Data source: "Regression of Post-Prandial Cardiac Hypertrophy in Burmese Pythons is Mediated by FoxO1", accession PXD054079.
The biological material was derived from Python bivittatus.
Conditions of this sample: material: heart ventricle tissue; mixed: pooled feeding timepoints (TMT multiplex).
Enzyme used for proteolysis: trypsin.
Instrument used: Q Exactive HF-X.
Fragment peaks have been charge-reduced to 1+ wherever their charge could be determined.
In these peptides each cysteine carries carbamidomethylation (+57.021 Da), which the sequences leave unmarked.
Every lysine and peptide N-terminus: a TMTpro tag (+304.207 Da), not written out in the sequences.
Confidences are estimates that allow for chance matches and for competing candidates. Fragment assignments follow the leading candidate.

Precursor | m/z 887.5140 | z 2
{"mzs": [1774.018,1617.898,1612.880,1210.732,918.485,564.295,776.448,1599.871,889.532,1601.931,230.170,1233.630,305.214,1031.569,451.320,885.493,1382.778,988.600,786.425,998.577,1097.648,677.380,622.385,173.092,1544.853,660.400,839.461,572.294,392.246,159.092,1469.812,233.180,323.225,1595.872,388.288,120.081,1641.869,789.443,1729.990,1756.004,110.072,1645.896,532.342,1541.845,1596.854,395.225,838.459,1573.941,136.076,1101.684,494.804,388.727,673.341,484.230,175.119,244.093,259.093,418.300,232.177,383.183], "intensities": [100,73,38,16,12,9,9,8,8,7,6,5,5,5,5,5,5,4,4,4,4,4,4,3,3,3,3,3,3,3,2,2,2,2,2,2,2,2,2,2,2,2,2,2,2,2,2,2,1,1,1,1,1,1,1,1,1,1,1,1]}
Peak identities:
imm(W)	159.092
y2	173.092
intact tag	305.214
b1	392.246
b3	564.295
y5	572.294
y6	673.341
b4	677.380
b5	776.448
y7	786.425
y8	885.493
b6	889.532
b7	988.600
y9	998.577
y10	1097.648
b8	1101.684
y11	1210.732
y13	1382.778
a12	1573.941
b12	1601.931
precursor	1774.018
Top hit: SGDLVIVLTGWRPG (confidence 0.99)
Modified residues: only the fixed ones; Theoretical neutral mass: 1773.0110 Da; Mass error: +1.4 ppm; Bond coverage: 9 of 13; Species: Python bivittatus; Measured neutral mass: 1773.013 Da; Termini: one end was not made by the enzyme